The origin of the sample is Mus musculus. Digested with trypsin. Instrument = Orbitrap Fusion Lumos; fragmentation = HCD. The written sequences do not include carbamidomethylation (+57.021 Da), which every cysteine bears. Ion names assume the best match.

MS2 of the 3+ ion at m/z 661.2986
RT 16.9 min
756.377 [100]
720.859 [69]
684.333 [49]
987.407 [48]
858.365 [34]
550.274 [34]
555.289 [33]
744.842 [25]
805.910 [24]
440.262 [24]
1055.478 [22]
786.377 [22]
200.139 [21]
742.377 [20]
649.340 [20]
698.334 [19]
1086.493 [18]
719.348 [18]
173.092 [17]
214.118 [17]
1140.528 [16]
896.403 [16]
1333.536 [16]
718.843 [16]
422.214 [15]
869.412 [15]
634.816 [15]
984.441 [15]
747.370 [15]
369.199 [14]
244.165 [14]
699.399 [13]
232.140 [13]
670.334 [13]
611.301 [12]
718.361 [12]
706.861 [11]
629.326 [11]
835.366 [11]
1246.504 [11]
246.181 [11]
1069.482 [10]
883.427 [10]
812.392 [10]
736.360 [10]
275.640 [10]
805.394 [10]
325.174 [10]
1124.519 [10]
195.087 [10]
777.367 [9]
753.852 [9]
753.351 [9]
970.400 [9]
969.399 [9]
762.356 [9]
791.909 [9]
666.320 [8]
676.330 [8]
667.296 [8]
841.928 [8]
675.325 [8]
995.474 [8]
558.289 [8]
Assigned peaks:
195.09,b2+
232.14,y2+
275.64,b5++
325.17,b6++
369.20,y3+
422.21,b4+
550.27,b5+
611.30,y5+
649.34,b6+
698.33,y6+
718.36,b7-H2O+
719.35,b7-NH3+
858.37,y7+
896.40,b8+
969.40,y8-H2O+
970.40,y8-H2O+ isotope
987.41,y8+
995.47,b9+
1124.52,b10+
1246.50,y10+
1333.54,y11+
Candidate: HGNIQVSCVECSNQHGR
Confidence in the match: almost certain, 99%
Close rivals: -
Modified residues: only the fixed ones
Chemical formula: C77H124N30O28S2
Monoisotopic mass: 1980.8643 Da
Precursor error: +4.9 ppm
Intensity explained: 31%
Backbone bonds with an ion: 12 of 16
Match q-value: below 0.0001
Protein match: DmX-like protein 2 (Dmxl2, Q8BPN8)
Position in protein: 55-71
Measured neutral mass: 1980.874 Da
Residues the ladder does not order: H1-G2, N3-I4, N13-Q14, G16-R17